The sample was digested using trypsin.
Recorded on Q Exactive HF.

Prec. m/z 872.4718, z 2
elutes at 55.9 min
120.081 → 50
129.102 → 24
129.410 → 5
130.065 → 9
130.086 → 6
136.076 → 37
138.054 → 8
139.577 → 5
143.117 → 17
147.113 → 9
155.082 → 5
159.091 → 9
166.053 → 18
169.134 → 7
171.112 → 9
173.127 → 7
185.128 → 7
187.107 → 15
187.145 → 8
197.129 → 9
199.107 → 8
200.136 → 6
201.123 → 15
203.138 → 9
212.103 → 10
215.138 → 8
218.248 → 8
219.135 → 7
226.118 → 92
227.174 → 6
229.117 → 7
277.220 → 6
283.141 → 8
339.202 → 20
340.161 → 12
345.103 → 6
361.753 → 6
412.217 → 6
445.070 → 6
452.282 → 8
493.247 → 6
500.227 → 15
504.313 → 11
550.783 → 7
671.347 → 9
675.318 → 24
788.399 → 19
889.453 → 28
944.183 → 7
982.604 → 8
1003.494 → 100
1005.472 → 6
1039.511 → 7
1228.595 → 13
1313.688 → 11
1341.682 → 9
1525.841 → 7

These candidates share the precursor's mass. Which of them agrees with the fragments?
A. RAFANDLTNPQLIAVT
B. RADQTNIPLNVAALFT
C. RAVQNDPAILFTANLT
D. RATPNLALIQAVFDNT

A, which is RAFANDLTNPQLIAVT. For the b and y ions, the match counts are 10 for A, 0 for B, 0 for C and 0 for D.

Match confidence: 0.99
Assignments:
immonium F: 120.08
y2-H2O: 201.12
y2: 219.14
int. PQL: 339.20
int. NPQ: 340.16
int. PQLI: 452.28
b9-H2O^2: 493.25
b10^2: 550.78
b12^2: 671.35
b6: 675.32
b7: 788.40
b8: 889.45
b9: 1003.49
b11: 1228.60
a12: 1313.69
b12: 1341.68
b14: 1525.84